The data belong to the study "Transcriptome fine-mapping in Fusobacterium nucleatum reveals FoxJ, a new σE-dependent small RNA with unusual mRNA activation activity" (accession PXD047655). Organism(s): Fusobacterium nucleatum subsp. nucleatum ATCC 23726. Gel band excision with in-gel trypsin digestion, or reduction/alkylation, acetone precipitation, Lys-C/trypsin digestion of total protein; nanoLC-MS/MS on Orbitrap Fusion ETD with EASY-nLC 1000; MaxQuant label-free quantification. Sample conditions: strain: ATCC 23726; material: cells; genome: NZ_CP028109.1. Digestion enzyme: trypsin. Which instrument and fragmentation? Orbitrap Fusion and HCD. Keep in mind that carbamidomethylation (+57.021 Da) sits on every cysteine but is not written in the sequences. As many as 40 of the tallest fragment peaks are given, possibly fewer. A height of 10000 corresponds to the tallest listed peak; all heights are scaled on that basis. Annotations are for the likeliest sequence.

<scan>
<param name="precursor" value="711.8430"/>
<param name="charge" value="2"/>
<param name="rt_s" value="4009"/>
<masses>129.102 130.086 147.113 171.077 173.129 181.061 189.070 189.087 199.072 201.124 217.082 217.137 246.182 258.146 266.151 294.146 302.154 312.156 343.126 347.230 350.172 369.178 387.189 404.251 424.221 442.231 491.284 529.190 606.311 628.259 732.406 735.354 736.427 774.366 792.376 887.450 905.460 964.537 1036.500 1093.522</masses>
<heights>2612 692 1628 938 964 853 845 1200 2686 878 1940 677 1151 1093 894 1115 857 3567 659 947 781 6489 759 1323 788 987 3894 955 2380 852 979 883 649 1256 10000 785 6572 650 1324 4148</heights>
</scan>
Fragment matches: 129.10 y1-H2O, 130.09 y1-NH3, 147.11 y1, 173.13 int(SL-CO), 189.07 int(GM), 189.09 a2, 199.07 b2-H2O, 201.12 int(SL), 217.08 b2, 246.18 y2, 258.15 int(SLG), 302.15 int(LGM), 312.16 b3-H2O, 347.23 y3, 369.18 b4-H2O, 387.19 b4, 404.25 y4, 491.28 y5, 606.31 y6, 735.35 y7, 774.37 y8-H2O, 792.38 y8, 887.45 y9-H2O, 905.46 y9, 1036.50 y10, 1093.52 y11
Top hit: ESLGMLGEDSGTVK (confidence 0.99)
Calculated mass: 1421.6708 Da
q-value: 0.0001
Protein match: Outer membrane autotransporter barrel domain protein (HMPREF0397_0489, D5RBA4)
Location: 1962-1975
Residues whose order the peaks leave open: E1-S2